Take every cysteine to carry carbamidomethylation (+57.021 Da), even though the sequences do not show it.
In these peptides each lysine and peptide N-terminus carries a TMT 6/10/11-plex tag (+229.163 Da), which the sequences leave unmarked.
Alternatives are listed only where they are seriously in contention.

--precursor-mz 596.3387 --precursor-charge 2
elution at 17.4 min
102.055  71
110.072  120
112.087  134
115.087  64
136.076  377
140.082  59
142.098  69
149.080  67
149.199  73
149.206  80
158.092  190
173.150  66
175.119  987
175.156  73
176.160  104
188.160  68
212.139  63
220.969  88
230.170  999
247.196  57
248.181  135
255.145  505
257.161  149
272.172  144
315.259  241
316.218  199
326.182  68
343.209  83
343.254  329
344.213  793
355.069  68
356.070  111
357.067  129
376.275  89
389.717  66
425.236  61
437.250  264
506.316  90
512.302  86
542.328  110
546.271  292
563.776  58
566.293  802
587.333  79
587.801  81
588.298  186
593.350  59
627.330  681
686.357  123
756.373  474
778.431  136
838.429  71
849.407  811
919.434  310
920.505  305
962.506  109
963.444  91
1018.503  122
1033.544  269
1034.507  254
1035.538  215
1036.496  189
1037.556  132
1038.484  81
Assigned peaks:
mz,ion
230.170,tag ion
175.119,y1
255.145,y2-NH3
136.076,immonium Y
343.254,b1
920.505,b7
315.259,a1
158.092,y1-NH3
272.172,y2
778.431,b5
112.087,immonium R-NH3
686.357,y7
506.316,b2
343.209,y3
587.333,parent-H2O^2+
326.182,y3-NH3
593.350,b3
Matches:
  IYSGQAAPR, probability 99%
Calculated mass: 1190.6611 Da | Backbone bonds with an ion: 7 of 8 | Protein's organism: Oceanidesulfovibrio marinus | Stretches of unproven order: G4-Q5

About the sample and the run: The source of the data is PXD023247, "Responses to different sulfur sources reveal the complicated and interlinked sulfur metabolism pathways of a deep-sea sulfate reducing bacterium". The sample was obtained from Oceanidesulfovibrio marinus. Sample conditions: run type: fraction series; strain: CS1; material: cells. The sample was digested using trypsin. Instrument = Q Exactive Plus; fragmentation = HCD.